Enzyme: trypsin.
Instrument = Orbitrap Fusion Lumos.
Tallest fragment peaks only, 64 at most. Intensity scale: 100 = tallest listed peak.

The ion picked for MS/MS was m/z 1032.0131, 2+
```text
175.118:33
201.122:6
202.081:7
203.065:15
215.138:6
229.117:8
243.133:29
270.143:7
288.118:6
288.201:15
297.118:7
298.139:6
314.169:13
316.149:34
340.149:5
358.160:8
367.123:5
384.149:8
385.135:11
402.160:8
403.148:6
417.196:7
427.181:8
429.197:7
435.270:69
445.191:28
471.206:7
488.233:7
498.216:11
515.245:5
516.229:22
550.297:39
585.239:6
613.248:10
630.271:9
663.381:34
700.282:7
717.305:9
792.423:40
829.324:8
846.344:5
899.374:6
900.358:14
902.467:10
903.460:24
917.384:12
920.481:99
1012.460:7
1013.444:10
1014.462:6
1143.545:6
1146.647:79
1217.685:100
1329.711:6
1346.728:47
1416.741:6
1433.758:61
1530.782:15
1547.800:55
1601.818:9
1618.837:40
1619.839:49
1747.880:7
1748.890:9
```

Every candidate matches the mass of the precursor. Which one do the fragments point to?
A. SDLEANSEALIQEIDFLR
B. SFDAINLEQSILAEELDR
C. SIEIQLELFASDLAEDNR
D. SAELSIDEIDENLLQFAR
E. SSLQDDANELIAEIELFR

A
Matched b and y ions: 23 for A, 1 for B, 3 for C, 3 for D and 4 for E.

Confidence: 0.99
Explained peaks: {"y1 +R": 175.118, "y2 +L": 288.201, "y3 +F": 435.270, "y4 +D": 550.297, "y5 +I": 663.381, "y6 +E": 792.423, "y7 +Q": 920.481, "y9 +LI": 1146.647, "y10 +A": 1217.685, "y11 +E": 1346.728, "y12 +S": 1433.758, "y13 +N": 1547.800, "y14 +A": 1618.837, "y15 +E": 1747.880, "b2 +SD": 203.065, "b3 +L": 316.149, "b4 +E": 445.191, "b5 +A": 516.229, "b6 +N": 630.271, "b7 +S": 717.305, "b8 +E": 846.344, "b9 +A": 917.384, "b11 +LI": 1143.545, "y7-H2O": 902.467, "y7-NH3": 903.460, "y11-NH3": 1329.711, "y12-NH3": 1416.741, "y13-NH3": 1530.782, "y14-NH3": 1601.818, "b3-H2O": 298.139, "b4-H2O": 427.181, "b5-H2O": 498.216, "b6-NH3": 613.248, "b7-NH3": 700.282, "b8-NH3": 829.324, "b9-H2O": 899.374, "b9-NH3": 900.358, "b10-H2O": 1012.460, "b10-NH3": 1013.444, "a4": 417.196, "a5": 488.233, "internal DL-CO": 201.122, "internal NS": 202.081, "internal LE-CO": 215.138, "internal DL": 229.117, "internal LE": 243.133, "internal SEA": 288.118, "internal LEA": 314.169, "internal DLE-H2O": 340.149, "internal DLE": 358.160, "internal EANS": 402.160, "internal DLEA": 429.197, "y14 isotope": 1619.839, "y15 isotope": 1748.890}